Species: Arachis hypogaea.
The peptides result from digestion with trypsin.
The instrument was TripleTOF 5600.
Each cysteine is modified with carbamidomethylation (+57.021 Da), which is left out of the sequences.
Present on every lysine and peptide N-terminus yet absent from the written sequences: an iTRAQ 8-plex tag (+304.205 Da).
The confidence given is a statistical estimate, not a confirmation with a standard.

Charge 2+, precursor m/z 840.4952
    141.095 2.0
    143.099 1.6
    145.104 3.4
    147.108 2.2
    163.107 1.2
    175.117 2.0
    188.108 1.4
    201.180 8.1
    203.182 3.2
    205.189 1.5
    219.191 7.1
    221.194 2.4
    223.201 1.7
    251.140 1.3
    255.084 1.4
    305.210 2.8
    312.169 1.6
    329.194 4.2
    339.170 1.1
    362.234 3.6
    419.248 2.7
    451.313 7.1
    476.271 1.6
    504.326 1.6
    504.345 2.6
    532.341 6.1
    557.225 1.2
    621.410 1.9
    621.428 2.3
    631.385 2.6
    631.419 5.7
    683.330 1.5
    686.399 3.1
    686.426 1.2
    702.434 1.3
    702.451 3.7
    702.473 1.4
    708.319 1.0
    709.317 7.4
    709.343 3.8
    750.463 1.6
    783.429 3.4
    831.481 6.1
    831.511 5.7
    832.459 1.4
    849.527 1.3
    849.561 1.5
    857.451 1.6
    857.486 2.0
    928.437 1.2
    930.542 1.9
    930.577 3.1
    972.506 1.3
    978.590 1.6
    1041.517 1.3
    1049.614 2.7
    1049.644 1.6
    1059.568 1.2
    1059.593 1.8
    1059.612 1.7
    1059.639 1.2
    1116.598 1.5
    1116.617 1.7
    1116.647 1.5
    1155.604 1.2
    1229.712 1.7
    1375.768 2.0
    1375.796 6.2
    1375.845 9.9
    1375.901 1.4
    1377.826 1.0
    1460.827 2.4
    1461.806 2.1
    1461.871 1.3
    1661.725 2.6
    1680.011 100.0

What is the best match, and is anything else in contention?
GGLVAEVEGLK (99%)

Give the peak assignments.
1680.011  precursor+
451.313  y1+
532.341  b3+
831.481  b6+
831.511  precursor-H2O++
631.419  b4+
702.451  b5+
362.234  b1+
305.210  whole tag
419.248  b2+
1049.614  y7+
631.385  y9++
504.345  a3+
621.428  y3+
930.542  b7+
1059.593  b8+
1229.712  b10+
1116.617  b9+
750.463  y4+
978.590  y6+
849.527  y5+

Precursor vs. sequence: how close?
The mass error is -19.1 ppm, as the calculated m/z is 840.5112.

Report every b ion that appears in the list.
b1, b2, b3, b4, b5, b6, b7, b8, b9 and b10.